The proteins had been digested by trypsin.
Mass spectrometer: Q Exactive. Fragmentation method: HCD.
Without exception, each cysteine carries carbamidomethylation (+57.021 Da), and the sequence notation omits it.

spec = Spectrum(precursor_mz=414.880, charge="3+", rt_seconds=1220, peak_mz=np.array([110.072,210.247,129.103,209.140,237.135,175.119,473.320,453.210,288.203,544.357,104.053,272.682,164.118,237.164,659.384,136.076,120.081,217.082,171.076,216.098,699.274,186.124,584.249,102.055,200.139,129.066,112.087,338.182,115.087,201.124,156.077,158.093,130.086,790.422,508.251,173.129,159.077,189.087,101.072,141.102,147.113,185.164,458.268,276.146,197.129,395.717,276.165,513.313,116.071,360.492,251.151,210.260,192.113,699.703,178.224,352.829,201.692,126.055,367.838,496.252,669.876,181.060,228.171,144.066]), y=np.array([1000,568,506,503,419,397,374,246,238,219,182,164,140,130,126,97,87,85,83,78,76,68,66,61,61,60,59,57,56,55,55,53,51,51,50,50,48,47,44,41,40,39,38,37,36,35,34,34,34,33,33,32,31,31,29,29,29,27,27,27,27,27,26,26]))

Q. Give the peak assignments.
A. internal AG-CO 101.072; immonium M 104.053; immonium H 110.072; immonium R-NH3 112.087; internal AG 129.066; y1-NH3+ 158.093; internal VT-CO 173.129; y1+ 175.119; internal GK 186.124; internal TD-CO 189.087; y3-NH3++ 200.139; internal VT 201.124; a2+ 209.140; internal TD 217.082; b2+ 237.135; y4++ 237.164; y5++ 272.682; y2+ 288.203; b3+ 338.182; y7++ 395.717; b4+ 453.210; y4+ 473.320; y5+ 544.357; b5+ 584.249; y6+ 659.384; b6+ 699.274; y7+ 790.422

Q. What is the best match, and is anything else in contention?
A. HVTDMDAGKLR (99%)

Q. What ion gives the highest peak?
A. The peak at m/z 110.072 comes from immonium H, that is, the immonium ion of histidine.

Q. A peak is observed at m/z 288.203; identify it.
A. Ion y2+ is the peak at m/z 288.203: the last 2 residues (LR), charge 1+.

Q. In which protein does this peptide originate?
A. Arginine kinase (A0A1I8IA01), residues 126 to 136 (other genes whose proteins hold it: 4).